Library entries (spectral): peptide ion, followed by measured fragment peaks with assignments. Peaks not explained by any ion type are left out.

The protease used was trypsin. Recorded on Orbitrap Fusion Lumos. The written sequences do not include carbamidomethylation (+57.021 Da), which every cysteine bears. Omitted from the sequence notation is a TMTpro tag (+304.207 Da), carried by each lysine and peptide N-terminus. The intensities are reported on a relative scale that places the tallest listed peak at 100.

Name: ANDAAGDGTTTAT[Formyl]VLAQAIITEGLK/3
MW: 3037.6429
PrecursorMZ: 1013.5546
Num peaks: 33
200.10 9 internal-AQ
271.14 10 internal-AQA
313.19 9 internal-LAQ
376.25 4 b(1)
384.22 6 internal-LAQA
451.32 89 y(1)
564.40 29 y(2)
621.42 100 y(3)
676.36 27 b(4)
747.40 37 b(5)
750.47 47 y(4)
804.42 10 b(6)
851.51 84 y(5)
919.45 25 b(7)
946.59 7 y(6)-H2O
964.60 53 y(6)
976.47 12 b(8)
1077.51 26 b(9)
1077.68 30 y(7)
1148.72 19 y(8)
1160.54 6 b(10)-H2O
1178.56 14 b(10)
1276.77 8 y(9)
1279.61 5 b(11)
1332.63 5 b(12)-H2O
1347.82 9 y(10)
1350.64 9 b(12)
1460.89 5 y(11)
1479.69 9 b(13)
1578.77 13 b(14)
1691.83 7 b(15)
1762.87 5 b(16)
1763.88 7 b(16) isotope
Confidence: 90%

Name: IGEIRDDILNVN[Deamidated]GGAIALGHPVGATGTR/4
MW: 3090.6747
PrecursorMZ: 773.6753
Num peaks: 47
110.07 22 Imm-H
167.09 5 internal-GH-CO
195.09 4 internal-GH
228.13 1 internal-LN
235.12 1 internal-HP
308.17 2 internal-LGH
333.19 1 y(3)
379.21 1 internal-ALGH
379.71 6 y(8)^2+
390.30 1 a(1)
418.30 4 b(1)
434.24 2 y(4)
439.23 6 y(9)-H2O^2+
448.24 7 y(9)^2+
476.75 2 y(10)^2+
494.79 1 b(6)^2+
505.27 2 y(5)
533.29 4 y(11)^2+
552.30 13 b(7)^2+
562.29 14 y(6)
568.81 2 y(12)^2+
604.36 7 b(3)
608.84 8 b(8)^2+
625.35 2 y(13)^2+
661.36 10 y(7)
665.39 8 b(9)^2+
722.41 17 b(10)^2+
758.41 100 y(8)
771.94 6 b(11)^2+
829.45 17 b(12)^2+
857.97 2 b(13)^2+
858.46 3 b(13)^2+ isotope
886.48 25 b(14)^2+
895.47 8 y(9)
921.99 59 b(15)^2+
952.49 22 y(10)
978.54 22 b(16)^2+
1014.05 25 b(17)^2+
1065.58 8 y(11)
1070.60 6 b(18)^2+
1099.11 12 b(19)^2+
1103.59 1 b(7)
1136.61 11 y(12)
1199.65 1 b(8)-NH3
1249.69 2 y(13)
1434.78 1 y(16)
1549.79 1 y(17)
Confidence: 99%